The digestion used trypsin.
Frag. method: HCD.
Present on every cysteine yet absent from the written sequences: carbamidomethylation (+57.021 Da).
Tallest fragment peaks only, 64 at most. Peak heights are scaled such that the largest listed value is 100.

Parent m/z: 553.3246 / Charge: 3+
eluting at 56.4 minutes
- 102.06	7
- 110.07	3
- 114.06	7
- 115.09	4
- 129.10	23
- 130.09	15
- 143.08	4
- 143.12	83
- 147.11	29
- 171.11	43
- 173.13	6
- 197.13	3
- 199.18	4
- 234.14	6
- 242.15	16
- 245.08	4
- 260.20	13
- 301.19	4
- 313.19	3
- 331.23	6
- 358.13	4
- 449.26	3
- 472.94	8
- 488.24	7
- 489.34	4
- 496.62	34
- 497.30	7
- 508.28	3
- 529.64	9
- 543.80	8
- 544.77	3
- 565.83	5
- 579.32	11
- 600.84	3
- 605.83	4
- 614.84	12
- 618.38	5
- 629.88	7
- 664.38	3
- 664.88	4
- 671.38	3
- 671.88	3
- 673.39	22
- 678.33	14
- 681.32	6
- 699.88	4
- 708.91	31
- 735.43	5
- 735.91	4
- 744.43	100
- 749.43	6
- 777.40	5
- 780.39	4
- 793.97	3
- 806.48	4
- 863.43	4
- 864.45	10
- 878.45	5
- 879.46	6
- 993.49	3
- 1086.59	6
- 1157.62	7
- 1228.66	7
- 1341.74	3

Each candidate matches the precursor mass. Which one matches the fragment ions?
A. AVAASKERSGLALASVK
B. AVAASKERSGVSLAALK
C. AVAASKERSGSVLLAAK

B
Matched b and y ions by option: 10 for A, 13 for B and 10 for C.

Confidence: near certain
Peak assignments: [(744.43, "y15^2"), (143.12, "a2"), (171.11, "b2"), (496.62, "y15^3"), (708.91, "y14^2"), (147.11, "y1"), (129.10, "y1-H2O"), (673.39, "y13^2"), (242.15, "b3"), (130.09, "y1-NH3"), (260.20, "y2"), (529.64, "y16^3"), (472.94, "y14^3"), (629.88, "y12^2"), (102.06, "imm E"), (331.23, "y3"), (565.83, "y11^2"), (735.43, "y15-H2O^2"), (664.88, "y13-NH3^2"), (735.91, "y15-NH3^2"), (699.88, "b15^2"), (115.09, "internal AA-CO"), (143.08, "internal AA"), (793.97, "y16^2"), (313.19, "b4")]
Likely also present: LEHETAVTVSEEVSK (3+), giving y2 234.14, y6 678.33, b6 681.32, y7 777.40, b7 780.39, y8 878.45